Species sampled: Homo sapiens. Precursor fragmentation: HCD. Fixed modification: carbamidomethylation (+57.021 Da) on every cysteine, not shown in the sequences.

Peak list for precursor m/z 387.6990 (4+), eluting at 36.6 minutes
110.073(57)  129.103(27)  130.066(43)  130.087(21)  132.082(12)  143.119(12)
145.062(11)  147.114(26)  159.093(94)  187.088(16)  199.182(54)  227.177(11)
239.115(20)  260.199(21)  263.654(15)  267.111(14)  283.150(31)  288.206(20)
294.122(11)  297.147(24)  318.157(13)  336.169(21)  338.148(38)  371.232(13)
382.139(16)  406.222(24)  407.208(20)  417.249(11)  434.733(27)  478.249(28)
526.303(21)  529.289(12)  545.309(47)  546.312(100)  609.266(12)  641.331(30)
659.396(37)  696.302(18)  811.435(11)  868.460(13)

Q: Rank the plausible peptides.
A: PTHAWSGGLDHQ[+0.9840]LK
Certainty: very high, 99%

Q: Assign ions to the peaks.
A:
  110.073 immonium H
  129.103 y1-H2O
  130.087 y1-NH3
  145.062 internal-SG
  147.114 y1
  159.093 immonium W
  239.115 internal-TH
  260.199 y2
  263.654 y4++
  267.111 internal-HQ[+0.9840]
  297.147 b5++
  318.157 b3-H2O
  336.169 b3
  371.232 y3-H2O
  382.139 internal-DHQ[+0.9840]
  406.222 y7++
  407.208 b4
  434.733 y8++
  478.249 y9++
  526.303 y4
  641.331 y5
  811.435 y7
  868.460 y8

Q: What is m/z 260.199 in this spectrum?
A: What appears at m/z 260.199 is y2, namely the last 2 residues (LK), charge 1+.

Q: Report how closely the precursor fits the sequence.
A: From the calculated m/z, 387.6955, an error of +9.1 ppm follows.

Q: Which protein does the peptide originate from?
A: Mitotic checkpoint protein BUB3 (BUB3, O43684), residues 67 to 80.

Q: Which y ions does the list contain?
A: y1, y2, y4, y5, y7, y8 and y9.